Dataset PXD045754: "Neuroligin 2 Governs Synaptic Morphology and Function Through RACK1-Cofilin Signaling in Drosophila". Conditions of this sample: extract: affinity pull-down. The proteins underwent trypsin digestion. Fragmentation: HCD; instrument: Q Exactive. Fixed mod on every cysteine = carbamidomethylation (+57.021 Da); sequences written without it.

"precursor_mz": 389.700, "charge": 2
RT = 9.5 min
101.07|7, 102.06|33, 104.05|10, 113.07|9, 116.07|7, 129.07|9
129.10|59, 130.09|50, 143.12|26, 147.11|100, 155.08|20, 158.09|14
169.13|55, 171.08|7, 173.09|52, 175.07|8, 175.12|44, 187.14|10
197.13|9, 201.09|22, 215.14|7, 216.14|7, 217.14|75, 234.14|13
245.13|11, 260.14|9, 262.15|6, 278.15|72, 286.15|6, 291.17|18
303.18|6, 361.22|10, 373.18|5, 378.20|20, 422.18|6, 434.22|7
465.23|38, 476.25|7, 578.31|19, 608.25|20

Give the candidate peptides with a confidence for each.
AEISSGSK, high, 99%

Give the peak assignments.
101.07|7 [n/a], 102.06|33 [imm. E], 104.05|10 [n/a], 113.07|9 [n/a], 116.07|7 [n/a], 129.07|9 [n/a]
129.10|59 [y1-H2O], 130.09|50 [y1-NH3], 143.12|26 [n/a], 147.11|100 [y1], 155.08|20 [n/a], 158.09|14 [n/a]
169.13|55 [n/a], 171.08|7 [n/a], 173.09|52 [a2], 175.07|8 [n/a], 175.12|44 [n/a], 187.14|10 [n/a]
197.13|9 [n/a], 201.09|22 [b2], 215.14|7 [n/a], 216.14|7 [y2-H2O], 217.14|75 [n/a], 234.14|13 [y2]
245.13|11 [n/a], 260.14|9 [n/a], 262.15|6 [n/a], 278.15|72 [n/a], 286.15|6 [n/a], 291.17|18 [y3]
303.18|6 [n/a], 361.22|10 [n/a], 373.18|5 [n/a], 378.20|20 [y4], 422.18|6 [n/a], 434.22|7 [n/a]
465.23|38 [y5], 476.25|7 [n/a], 578.31|19 [y6], 608.25|20 [n/a]

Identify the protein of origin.
Adenylate kinase 2 (Ak2, Q9U915), residues 55 to 62.